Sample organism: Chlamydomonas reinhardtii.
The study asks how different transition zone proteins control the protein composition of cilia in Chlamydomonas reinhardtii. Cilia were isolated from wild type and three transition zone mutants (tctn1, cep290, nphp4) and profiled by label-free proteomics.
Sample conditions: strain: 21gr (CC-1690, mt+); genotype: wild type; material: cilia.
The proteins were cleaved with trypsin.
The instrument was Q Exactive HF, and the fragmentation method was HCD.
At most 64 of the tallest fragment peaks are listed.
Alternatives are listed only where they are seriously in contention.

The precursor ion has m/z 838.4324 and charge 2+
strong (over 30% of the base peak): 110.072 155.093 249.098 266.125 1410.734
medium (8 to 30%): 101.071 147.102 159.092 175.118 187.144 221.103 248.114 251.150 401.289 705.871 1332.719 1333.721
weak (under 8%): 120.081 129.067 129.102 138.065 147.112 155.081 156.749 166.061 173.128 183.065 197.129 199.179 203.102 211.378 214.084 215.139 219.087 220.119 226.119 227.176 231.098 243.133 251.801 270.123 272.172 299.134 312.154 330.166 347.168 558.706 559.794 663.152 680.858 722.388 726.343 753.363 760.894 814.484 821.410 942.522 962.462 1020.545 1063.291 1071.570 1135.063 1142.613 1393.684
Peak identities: 175.118 (y1 +R) | 401.289 (y3 +LI) | 814.484 (y7) | 942.522 (y8 +Q) | 1071.570 (y9 +E) | 1142.613 (y10 +A) | 1410.734 (y13 +PGN) | 705.871 (y13^2) | 266.125 (b2 +HQ) | 760.894 (y14-H2O^2) | 248.114 (b2-H2O) | 249.098 (b2-NH3) | 155.081 (int PG) | 199.179 (int LI-CO) | 226.119 (int QP) | 227.176 (int LI) | 101.071 (Imm-Q) | 110.072 (Imm-H)
Potential peptides:
  HQPGNAEQAVQDLIR	very high
Modifications: none; Formula: C70H114N24O24; Calculated mass: 1674.8438 Da; Precursor mass error: +3.9 ppm; Intensity explained: 57%; Taxon: Chlamydomonas reinhardtii; Observed mass: 1674.850 Da; Stretches of unproven order: H1-Q2, P3-N5, A9-D12